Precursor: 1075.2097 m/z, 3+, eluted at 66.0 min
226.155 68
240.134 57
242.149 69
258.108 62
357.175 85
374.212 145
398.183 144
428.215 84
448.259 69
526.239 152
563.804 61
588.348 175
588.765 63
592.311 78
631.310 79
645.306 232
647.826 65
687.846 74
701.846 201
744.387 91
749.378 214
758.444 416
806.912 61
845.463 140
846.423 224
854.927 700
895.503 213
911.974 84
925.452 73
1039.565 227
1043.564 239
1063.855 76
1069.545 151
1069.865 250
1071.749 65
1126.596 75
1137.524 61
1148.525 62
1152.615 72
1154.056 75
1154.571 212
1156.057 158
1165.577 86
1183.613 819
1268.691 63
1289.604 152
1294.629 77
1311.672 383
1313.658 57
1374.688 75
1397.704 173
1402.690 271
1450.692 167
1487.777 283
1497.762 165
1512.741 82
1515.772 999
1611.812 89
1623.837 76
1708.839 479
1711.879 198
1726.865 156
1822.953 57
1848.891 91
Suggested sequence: [+42.0106]-MEKEETTRELLLPNWQGSGSHGLTIAQR
Reliability: near certain, 99%
Next best: none
Matched intensity: 71%
From protein: Neuroblast differentiation-associated protein AHNAK (AHNAK, Q09666)
Taxon: Homo sapiens
Precursor neutral mass: 3222.607 Da
Residues whose order the peaks leave open: M1-E9, G19-S20, G22-L23, T24-I25, A26-R28
Identified fragments:
374.212 → y(3) +AQR
588.348 → y(5) +TI
758.444 → y(7) +GL
895.503 → y(8) +H
448.259 → y(8)++
1039.565 → y(10) +GS
1126.596 → y(11) +S
563.804 → y(11)++
1183.613 → y(12) +G
592.311 → y(12)++
1311.672 → y(13) +Q
1497.762 → y(14) +W
749.378 → y(14)++
1611.812 → y(15) +N
1708.839 → y(16) +P
854.927 → y(16)++
588.765 → b(9)++
1289.604 → b(10) +L
645.306 → b(10)++
1402.690 → b(11) +L
701.846 → b(11)++
1515.772 → b(12) +L
806.912 → b(13)++ +P
1726.865 → b(14) +N
1294.629 → y(13)-NH3
647.826 → y(13)-NH3++
846.423 → y(16)-NH3++
1156.057 → b(20)-H2O++
1374.688 → a(11)
1487.777 → a(12)
1069.545 → prec-NH3+++
398.183 → int PNW
526.239 → int PNWQ

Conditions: Source species: Homo sapiens. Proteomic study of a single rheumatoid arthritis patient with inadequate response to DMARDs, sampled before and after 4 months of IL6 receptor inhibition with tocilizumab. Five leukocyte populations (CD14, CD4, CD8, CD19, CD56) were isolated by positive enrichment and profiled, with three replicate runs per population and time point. Experimental condition: clinical group: rheumatoid arthritis; material: CD14+ monocytes; method: LC-MS/MS Q Exactive. Digestion: trypsin. Fragmentation was done with HCD.